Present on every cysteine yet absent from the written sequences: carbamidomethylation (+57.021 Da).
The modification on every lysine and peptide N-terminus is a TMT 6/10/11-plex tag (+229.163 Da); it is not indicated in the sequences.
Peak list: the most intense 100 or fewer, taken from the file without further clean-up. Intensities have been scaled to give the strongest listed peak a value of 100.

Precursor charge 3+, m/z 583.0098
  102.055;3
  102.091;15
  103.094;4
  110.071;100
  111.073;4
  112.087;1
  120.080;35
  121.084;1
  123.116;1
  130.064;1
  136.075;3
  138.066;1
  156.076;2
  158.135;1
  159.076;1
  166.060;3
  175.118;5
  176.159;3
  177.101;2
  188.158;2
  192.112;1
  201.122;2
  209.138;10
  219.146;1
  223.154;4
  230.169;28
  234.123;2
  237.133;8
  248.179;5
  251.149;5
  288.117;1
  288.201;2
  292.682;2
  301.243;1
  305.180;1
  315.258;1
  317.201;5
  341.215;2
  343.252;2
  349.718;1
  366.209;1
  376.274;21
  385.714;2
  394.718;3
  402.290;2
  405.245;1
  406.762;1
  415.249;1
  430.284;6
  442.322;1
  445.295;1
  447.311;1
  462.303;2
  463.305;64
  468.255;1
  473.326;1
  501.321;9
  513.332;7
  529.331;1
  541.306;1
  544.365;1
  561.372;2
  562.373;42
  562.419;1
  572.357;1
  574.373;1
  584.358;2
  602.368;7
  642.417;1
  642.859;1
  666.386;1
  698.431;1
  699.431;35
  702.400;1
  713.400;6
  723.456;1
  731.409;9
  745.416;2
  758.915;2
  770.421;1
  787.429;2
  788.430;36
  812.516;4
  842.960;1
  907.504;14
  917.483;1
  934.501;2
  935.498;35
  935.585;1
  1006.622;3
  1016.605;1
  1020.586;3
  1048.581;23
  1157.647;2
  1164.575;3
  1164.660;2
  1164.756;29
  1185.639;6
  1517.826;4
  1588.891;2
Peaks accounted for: 376.274 [y1] | 463.305 [y2] | 562.373 [y3] | 699.431 [y4] | 812.516 [y5] | 406.762 [y5^2] | 1016.605 [y7] | 317.201 [b1] | 430.284 [b2] | 501.321 [b3] | 602.368 [b4] | 731.409 [b5] | 788.430 [b6] | 935.498 [b7] | 1048.581 [b8] | 1185.639 [b9] | 642.859 [b10^2] | 445.295 [y2-18] | 544.365 [y3-18] | 341.215 [y4-18^2] | 713.400 [b5-18] | 770.421 [b6-18] | 917.483 [b7-18] | 402.290 [a2] | 473.326 [a3] | 574.373 [a4] | 907.504 [a7] | 1020.586 [a8] | 1157.647 [a9] | 209.138 [internal HV-28] | 223.154 [internal LH-28] | 237.133 [internal HV] | 251.149 [internal LH] | 288.117 [internal TEG] | 102.055 [Imm-E] | 110.071 [Imm-H] | 120.080 [Imm-F] | 230.169 [intact tag] | 111.073 [Imm-H+i] | 121.084 [Imm-F+i]
Assignment: SIATEGFLHVSK - 99%
Monoisotopic mass: 1746.0082 Da
Precursor mass error: -0.3 ppm
Matched intensity: 78%
Cleavages seen: 11 of 11
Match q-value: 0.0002
Protein match: Heat shock protein 60 (NEMVEDRAFT_v1g178049, A7RHS7)
Residues: 132-143
Protein's organism: Nematostella vectensis

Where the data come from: The origin of the sample is Nematostella vectensis. Recorded for this sample: material: decellularized mesoglea (extracellular matrix). Cleaved with trypsin. Spectrometer: Q Exactive.